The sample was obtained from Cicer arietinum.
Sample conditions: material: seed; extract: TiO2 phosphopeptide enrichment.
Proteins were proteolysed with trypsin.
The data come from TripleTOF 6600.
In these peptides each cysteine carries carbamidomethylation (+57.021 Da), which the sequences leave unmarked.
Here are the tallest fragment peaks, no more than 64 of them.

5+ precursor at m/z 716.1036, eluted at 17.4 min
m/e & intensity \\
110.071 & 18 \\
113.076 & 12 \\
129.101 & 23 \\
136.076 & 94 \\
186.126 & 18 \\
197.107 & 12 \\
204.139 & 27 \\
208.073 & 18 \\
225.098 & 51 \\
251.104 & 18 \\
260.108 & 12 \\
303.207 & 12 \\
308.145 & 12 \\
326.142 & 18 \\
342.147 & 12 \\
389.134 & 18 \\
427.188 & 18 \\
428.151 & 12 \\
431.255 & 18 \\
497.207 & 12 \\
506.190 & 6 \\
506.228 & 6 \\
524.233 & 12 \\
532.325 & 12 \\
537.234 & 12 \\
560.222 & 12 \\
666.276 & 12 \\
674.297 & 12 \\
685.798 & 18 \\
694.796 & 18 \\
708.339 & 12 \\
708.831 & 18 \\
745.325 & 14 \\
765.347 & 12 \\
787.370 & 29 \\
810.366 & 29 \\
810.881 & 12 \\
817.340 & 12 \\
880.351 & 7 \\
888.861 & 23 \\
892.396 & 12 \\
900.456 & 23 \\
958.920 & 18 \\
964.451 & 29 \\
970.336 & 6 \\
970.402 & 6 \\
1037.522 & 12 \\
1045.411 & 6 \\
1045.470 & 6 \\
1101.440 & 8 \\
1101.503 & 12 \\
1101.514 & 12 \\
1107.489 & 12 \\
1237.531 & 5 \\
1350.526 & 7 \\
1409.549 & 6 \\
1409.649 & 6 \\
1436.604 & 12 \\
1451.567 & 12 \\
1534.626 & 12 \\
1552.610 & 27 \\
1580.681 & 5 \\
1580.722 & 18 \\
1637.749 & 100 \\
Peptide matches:
1. SHTTSYGTHTGSGGGTGDDYGTYNTHGGGGGM[Oxidation]TGAVGK (90%)
Molecular formula: C145H214N46O59S
Calculated monoisotopic mass: 3575.4880 Da
Error: -1.8 ppm
Explained intensity: 58%
Bond coverage: 14 of 37
Source protein: Dehydrin (DHN, A0A249JPZ9)
Position in protein: 33-70
Species: Cicer arietinum
Order taken from the database: S1-H2, S5-T10, G11-G14, G17-D19, T22-T25, G27-T33, G34-A35, V36-K38
Ion assignments:
303.207: y3 +VGK
431.255: y5 +GA
964.451: y12
1101.514: y13 +H
1580.722: y17
1637.749: y18 +G
225.098: b2 +SH
326.142: b3 +T
427.188: b4 +T
537.234: b10++
666.276: b14++
694.796: b15++ +G
745.325: b16++ +T
497.207: b16+++
888.861: b19++ +GDD
970.402: b20++ +Y
129.101: y1-H2O
900.456: y12-CH4SO
810.366: y18-H2O++
892.396: y19-NH3++
817.340: b8-H2O
685.798: b15-H2O++
197.107: a2
251.104: int(SY)
110.071: imm. H
136.076: imm. Y